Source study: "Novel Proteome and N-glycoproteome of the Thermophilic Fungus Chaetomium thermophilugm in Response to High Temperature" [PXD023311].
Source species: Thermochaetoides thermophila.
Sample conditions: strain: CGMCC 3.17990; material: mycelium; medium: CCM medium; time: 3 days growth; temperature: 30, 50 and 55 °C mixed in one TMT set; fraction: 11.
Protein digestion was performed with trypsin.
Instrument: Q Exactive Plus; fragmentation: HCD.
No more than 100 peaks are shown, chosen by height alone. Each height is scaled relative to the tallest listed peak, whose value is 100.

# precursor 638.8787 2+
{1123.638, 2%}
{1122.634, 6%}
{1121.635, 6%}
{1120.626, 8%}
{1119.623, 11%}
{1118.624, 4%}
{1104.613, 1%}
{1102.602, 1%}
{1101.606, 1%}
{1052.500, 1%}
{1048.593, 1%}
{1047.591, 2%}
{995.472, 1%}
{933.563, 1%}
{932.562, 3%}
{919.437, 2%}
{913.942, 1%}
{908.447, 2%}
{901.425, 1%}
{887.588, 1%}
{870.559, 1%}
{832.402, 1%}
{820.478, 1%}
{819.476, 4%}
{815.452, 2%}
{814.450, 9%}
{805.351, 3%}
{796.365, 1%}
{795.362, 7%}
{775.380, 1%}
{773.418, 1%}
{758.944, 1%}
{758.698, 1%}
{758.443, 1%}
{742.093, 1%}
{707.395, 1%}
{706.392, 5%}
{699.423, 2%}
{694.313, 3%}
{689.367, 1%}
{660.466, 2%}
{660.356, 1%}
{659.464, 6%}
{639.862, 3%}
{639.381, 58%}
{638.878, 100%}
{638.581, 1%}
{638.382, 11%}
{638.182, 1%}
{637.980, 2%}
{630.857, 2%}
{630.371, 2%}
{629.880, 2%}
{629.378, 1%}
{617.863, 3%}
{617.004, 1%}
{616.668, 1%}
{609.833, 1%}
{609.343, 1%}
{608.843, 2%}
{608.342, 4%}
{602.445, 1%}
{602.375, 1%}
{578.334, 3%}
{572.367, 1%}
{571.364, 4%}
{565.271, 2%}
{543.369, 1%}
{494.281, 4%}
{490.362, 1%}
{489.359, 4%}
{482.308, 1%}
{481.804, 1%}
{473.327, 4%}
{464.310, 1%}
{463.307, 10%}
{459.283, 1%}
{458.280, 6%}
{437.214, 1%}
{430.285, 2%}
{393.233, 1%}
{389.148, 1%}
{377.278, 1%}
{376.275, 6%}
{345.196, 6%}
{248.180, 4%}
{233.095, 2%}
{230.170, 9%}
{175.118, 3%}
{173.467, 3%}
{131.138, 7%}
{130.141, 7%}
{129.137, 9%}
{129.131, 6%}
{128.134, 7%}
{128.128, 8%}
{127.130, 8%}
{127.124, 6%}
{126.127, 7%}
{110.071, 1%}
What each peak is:
376.275	y1 +K(+229.16)
463.307	y2 +S
578.334	y3 +D
706.392	y4 +Q
819.476	y5 +L
932.562	y6 +L
345.196	b1 +(+229.16)-D
458.280	b2 +L
571.364	b3 +L
699.423	b4 +Q
814.450	b5 +D
689.367	y4-NH3
430.285	a2
543.369	a3
630.371	precursor-NH3^2+
638.878	precursor^2+
230.170	cleaved tag
126.127	reporter
127.124	reporter
127.130	reporter
128.128	reporter
128.134	reporter
129.131	reporter
129.137	reporter
130.141	reporter
131.138	reporter
377.278	y1 M+1
459.283	b2 M+1
464.310	y2 M+1
572.367	b3 M+1
639.381	precursor^2+ M+1
707.395	y4 M+1
815.452	b5 M+1
820.478	y5 M+1
933.563	y6 M+1
Proposed peptides:
- (+229.16)-DLLQDSK(+229.16): moderate, 80%
- (+229.16)-DLIQDSK(+229.16): very low, 20%
I/L variants: identical fragment masses.